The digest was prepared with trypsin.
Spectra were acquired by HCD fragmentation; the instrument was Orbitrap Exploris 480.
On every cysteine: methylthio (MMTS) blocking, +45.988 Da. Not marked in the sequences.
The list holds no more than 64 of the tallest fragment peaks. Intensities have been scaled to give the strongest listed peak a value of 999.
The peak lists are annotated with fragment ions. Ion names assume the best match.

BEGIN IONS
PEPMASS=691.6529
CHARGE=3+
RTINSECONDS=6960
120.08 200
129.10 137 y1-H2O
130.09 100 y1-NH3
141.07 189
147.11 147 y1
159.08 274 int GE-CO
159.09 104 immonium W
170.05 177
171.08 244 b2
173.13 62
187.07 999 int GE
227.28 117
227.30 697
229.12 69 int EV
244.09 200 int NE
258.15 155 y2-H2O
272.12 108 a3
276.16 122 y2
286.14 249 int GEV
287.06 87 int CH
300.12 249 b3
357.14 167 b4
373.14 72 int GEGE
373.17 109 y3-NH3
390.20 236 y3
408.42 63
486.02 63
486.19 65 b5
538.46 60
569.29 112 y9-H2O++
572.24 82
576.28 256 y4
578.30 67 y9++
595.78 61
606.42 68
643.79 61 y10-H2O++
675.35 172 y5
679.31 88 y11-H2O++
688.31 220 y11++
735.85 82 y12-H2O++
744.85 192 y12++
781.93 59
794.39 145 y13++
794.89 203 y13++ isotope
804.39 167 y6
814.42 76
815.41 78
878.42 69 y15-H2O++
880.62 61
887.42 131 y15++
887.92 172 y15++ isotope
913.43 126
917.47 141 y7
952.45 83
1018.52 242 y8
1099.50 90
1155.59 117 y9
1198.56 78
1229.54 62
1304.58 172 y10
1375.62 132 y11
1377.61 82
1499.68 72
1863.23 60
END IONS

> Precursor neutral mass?
Neutral mass = 3 × (m/z − 1.00728) = 2071.937 Da.

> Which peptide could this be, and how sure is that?
1) (ac)-AGEGEVIACHTLEVWNEK - 99%

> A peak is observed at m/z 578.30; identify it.
m/z 578.30 corresponds to y9++, i.e. the last 9 residues (HTLEVWNEK), charge 2+.

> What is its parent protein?
Thioredoxin H5 (TRX5, Q39241), residues 2 to 19.

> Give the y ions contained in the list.
y1, y2, y3, y4, y5, y6, y7, y8, y9, y10, y11, y12, y13 and y15.